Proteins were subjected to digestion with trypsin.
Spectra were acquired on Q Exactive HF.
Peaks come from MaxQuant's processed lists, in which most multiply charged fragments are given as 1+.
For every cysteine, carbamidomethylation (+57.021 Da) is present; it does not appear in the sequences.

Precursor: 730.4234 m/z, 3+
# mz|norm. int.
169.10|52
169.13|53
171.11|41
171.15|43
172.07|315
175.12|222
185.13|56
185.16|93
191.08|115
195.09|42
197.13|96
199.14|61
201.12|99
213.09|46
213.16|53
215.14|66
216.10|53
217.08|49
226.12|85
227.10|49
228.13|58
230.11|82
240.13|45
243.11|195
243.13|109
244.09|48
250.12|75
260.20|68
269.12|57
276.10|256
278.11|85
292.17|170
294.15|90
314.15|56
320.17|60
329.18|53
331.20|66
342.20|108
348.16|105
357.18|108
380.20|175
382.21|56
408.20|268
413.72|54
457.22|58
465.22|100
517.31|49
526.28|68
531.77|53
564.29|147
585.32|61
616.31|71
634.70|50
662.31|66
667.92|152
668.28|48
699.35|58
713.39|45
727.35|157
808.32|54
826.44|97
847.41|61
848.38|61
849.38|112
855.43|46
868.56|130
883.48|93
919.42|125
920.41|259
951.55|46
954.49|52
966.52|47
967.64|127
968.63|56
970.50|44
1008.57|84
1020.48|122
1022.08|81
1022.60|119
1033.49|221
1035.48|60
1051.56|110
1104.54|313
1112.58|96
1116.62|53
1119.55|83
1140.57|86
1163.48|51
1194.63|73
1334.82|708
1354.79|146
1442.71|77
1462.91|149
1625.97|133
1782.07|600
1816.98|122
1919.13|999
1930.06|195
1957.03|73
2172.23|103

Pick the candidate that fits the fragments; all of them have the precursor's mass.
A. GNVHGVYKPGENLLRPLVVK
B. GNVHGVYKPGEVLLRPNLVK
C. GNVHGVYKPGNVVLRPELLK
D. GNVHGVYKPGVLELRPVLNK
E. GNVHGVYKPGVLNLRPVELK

C, which is GNVHGVYKPGNVVLRPELLK.

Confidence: almost certain
Fragment annotation: b2+ 172.07, y2+ 260.20, int(PGN) 269.12, int(VHG) 294.15, a4+ 380.20, b4+ 408.20, int(HGVY) 457.22, b5+ 465.22, b6+ 564.29, y12++ 667.92, b7+ 727.35, b8+ 855.43, y7+ 868.56, y17-NH3++ 951.55, y8+ 967.64, b19++ 1022.08, y12+ 1334.82, y13+ 1462.91, y14+ 1625.97, y16+ 1782.07, b17+ 1816.98, y17+ 1919.13, b18+ 1930.06